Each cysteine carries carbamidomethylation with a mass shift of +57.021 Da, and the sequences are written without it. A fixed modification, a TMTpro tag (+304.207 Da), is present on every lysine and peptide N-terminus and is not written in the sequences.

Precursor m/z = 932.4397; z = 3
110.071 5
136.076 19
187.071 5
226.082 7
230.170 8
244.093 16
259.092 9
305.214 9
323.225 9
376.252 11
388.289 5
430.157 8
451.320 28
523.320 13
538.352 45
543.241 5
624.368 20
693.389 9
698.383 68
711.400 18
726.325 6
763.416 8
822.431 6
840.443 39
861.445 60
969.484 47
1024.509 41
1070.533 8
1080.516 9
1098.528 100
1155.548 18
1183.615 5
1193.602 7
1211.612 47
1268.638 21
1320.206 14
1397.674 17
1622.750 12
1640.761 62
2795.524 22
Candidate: AFTSEEELGENEMYYCSK - almost certain, 99%
Formula: C109[13C]14H185N23[15N]4O42S2 | Calculated monoisotopic mass: 2794.2963 Da | Explained intensity: 90% | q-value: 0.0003 | Observed mass: 2794.297 Da | Residues the ladder does not order: N11-E12
Matched peaks: 1098.53 = b7 | 698.38 = y3 | 1640.76 = b12 | 861.45 = y4 | 969.48 = b6 | 1211.61 = b8 | 538.35 = y2 | 1024.51 = y5 | 840.44 = b5 | 451.32 = y1 | 1268.64 = b9 | 624.37 = b3 | 136.08 = Y immonium | 711.40 = b4 | 1155.55 = y6 | 1397.67 = b10 | 244.09 = int(EN) | 523.32 = b2 | 1622.75 = b12-H2O | 376.25 = b1 | 693.39 = b4-H2O | 1080.52 = b7-H2O | 259.09 = int(EE) | 305.21 = whole tag | 1070.53 = a7 | 430.16 = int(GENE) | 226.08 = int(EN-H2O) | 1193.60 = b8-H2O | 822.43 = b5-H2O | 187.07 = int(GE) | 1183.62 = a8

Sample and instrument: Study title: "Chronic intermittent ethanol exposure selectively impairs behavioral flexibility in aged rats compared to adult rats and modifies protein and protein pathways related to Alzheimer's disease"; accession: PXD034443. Species sampled: Rattus norvegicus. Sample details: material: hippocampus; time: young adult (8 weeks old at start); tmt mix: ethanol gavage and water gavage rats; fraction: 15. Proteolysis was carried out with trypsin. Source instrument: Q Exactive HF.